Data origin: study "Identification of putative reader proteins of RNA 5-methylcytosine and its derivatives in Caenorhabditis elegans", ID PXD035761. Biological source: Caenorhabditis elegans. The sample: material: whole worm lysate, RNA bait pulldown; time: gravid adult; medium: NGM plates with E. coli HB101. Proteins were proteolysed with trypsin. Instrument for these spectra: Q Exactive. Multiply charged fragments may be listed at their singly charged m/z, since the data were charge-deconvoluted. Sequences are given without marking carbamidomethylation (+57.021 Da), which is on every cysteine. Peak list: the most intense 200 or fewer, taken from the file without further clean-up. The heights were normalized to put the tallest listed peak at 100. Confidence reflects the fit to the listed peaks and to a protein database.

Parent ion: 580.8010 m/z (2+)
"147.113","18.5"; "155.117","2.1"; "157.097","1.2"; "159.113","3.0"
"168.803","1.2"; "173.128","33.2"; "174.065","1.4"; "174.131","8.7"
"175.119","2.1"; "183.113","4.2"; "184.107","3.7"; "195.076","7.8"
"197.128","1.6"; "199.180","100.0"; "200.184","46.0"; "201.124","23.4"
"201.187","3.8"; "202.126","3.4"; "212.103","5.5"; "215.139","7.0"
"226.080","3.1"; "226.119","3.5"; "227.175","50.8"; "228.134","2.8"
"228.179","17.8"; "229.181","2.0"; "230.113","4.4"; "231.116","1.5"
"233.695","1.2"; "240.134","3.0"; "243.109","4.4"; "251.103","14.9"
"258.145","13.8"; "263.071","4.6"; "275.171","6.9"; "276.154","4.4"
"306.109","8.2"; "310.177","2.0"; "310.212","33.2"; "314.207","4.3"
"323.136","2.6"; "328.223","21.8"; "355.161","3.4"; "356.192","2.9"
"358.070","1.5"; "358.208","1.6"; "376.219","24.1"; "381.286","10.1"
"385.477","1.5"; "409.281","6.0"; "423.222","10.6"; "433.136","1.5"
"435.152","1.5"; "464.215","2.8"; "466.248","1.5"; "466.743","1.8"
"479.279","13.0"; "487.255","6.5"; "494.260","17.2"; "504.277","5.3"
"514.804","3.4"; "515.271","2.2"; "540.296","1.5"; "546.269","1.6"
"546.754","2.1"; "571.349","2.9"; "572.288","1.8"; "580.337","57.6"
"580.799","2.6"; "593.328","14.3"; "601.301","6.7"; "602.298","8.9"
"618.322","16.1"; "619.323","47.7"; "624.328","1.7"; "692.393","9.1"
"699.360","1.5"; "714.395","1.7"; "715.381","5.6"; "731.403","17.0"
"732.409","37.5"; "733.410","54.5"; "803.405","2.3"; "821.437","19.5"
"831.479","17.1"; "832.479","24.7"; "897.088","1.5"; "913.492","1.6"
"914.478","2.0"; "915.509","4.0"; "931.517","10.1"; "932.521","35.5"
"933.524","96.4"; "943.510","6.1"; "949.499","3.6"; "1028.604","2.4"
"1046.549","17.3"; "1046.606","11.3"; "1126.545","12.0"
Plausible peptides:
  NPQEVVAFEK 99%
PTMs: none; Molecular formula: C52H81N13O17; Theoretical neutral mass: 1159.5873 Da; Cleavages seen: 9 of 9; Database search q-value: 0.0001; Protein match: Cullin-associated NEDD8-dissociated protein 1 (cand-1, G5ED41); Position in protein: 298-307; Stretches of unproven order: none
Peak identities: 147.113 is y1 | 184.107 is a2 | 195.076 is b2-NH3 | 212.103 is b2 | 258.145 is y2-H2O | 276.154 is y2 | 323.136 is b3-NH3 | 423.222 is y3 | 466.248 is y8-H2O^2+ | 466.743 is y8-NH3^2+ | 494.260 is y4 | 572.288 is precursor-NH3^2+ | 580.799 is precursor^2+ | 593.328 is y5 | 692.393 is y6 | 821.437 is y7 | 949.499 is y8 | 1046.549 is y9